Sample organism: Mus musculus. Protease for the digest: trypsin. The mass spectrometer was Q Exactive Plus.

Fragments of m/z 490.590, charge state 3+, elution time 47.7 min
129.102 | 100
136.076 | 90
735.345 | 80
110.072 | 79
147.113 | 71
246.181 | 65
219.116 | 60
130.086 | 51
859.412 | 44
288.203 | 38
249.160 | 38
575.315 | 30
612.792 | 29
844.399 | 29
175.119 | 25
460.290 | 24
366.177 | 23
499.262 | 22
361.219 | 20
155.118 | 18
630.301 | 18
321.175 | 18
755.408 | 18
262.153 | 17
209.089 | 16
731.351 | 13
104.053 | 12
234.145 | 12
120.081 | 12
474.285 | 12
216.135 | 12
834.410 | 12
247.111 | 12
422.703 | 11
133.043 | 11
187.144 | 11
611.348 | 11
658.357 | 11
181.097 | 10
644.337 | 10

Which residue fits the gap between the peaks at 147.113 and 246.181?
Measured gap 99.068 versus residue mass 99.068: a match to valine (V).

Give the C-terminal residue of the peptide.
K (lysine).

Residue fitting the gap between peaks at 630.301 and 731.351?
Subtraction gives 101.050, which matches the residue mass of threonine (T) (101.048).

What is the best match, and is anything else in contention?
VRENMTQHLDVK, 99%

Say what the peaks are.
147.113,y1
246.181,y2
474.285,y4
611.348,y5
499.262,b4
630.301,b5
731.351,b6
366.177,b6 2+
859.412,b7
612.792,b10 2+
129.102,y1-H2O
130.086,y1-NH3
120.081,b2-NH3 2+
104.053,imm M
110.072,imm H

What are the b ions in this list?
b4, b5, b6, b7 and b10.